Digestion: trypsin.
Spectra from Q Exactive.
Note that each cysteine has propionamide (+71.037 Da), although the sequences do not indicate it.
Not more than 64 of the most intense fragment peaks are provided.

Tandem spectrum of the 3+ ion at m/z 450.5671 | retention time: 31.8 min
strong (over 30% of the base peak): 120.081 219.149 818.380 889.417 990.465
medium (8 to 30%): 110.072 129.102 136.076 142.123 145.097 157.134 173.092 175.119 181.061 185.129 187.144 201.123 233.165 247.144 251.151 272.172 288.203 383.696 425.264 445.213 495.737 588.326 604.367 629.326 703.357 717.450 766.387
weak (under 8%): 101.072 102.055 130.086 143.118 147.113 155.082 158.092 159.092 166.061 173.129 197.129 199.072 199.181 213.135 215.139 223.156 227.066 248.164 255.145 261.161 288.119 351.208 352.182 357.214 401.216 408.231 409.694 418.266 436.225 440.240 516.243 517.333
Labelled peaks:
- 120.081: F immonium
- 219.149: a2
- 990.465: y8
- 889.417: y7
- 818.380: y6
- 175.119: y1
- 110.072: H immonium
- 588.326: y4
- 145.097: internal TA-CO
- 233.165: internal FI-CO
- 703.357: y5
- 187.144: internal IT-CO
- 629.326: b6-H2O
- 247.144: b2
- 136.076: Y immonium
- 173.092: internal TA
- 251.151: internal HL
- 288.203: y2
- 425.264: y3
- 445.213: y7^2
- 495.737: y8^2
- 215.139: internal IT
- 197.129: internal IT-H2O
- 409.694: y6^2
- 223.156: internal HL-CO
- 158.092: y1-NH3
- 261.161: internal FI
- 352.182: y5^2
- 155.082: internal TA-H2O
- 408.231: y3-NH3
- 288.119: internal TAD
- 213.135: y3^2
Top candidate: VFITADDYHLR, near certain, 99%
Chemical formula: C62H92N16O18 | Explained intensity: 70% | Bonds covered: 9 of 10 | Stretches of unproven order: V1-F2
Likely interfering peptide: ALLSVGITK (2+, m/z 451.29): y1 147.113, b2 185.129, y4 418.266, y5 517.333, y6 604.367, y7 717.450